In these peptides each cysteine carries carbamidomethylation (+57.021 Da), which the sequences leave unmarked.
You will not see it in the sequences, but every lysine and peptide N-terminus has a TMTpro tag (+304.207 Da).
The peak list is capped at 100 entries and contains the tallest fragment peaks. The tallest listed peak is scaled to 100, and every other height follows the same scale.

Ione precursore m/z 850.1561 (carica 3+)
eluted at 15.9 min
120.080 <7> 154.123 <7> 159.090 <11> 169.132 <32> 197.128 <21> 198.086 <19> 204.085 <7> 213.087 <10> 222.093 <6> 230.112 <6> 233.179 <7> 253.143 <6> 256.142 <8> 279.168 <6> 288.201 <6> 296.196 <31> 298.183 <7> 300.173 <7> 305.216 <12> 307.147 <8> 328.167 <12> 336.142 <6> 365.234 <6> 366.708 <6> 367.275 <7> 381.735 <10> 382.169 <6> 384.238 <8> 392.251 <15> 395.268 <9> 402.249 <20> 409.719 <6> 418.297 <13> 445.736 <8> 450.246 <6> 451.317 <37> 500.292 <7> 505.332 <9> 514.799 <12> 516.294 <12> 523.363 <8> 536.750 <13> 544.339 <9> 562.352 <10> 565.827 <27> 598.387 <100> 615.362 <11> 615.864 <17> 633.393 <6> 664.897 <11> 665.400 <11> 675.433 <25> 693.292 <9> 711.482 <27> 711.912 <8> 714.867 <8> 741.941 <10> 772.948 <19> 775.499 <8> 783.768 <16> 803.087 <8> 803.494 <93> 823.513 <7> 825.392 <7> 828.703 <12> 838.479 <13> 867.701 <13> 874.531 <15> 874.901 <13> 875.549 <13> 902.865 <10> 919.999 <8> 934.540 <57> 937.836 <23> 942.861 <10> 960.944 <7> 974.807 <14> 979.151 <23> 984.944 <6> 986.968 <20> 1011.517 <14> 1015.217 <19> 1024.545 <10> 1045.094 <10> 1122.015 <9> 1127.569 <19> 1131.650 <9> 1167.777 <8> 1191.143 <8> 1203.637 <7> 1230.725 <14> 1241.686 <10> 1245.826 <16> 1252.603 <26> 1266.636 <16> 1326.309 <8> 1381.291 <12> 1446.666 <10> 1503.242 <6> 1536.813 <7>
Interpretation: SLGLQMPVVVQSMYIFK
Estimated confidence: very high, 99%
Elemental formula: C106[13C]14H196N22[15N]4O29S2 | Theoretical neutral mass: 2547.4454 Da | Precursor error: +0.4 ppm | Cleavages seen: 10 of 16 | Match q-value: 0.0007 | From protein: Phytanoyl-CoA dioxygenase domain-containing protein 1 (PHYHD1, Q5SRE7) | Position in protein: 129-145 | Species: Homo sapiens
Labelled peaks: 598.387 y2+ | 803.494 b5+ | 934.540 b6+ | 451.317 y1+ | 296.196 int PVV | 711.482 y3+ | 675.433 b4+ | 392.251 b1+ | 874.531 y4+ | 305.216 intact tag | 328.167 int MPV | 562.352 b3+ | 395.268 int PVVV | 505.332 b2+ | 544.339 b3-H2O+ | 775.499 a5+ | 120.080 imm(F) | 1203.637 y7-NH3+

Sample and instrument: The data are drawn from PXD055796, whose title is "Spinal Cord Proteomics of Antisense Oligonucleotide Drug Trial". Sample organism: Homo sapiens. Proteolysis was carried out with trypsin. Fragmentation was carried out by HCD, with Orbitrap Astral as the instrument.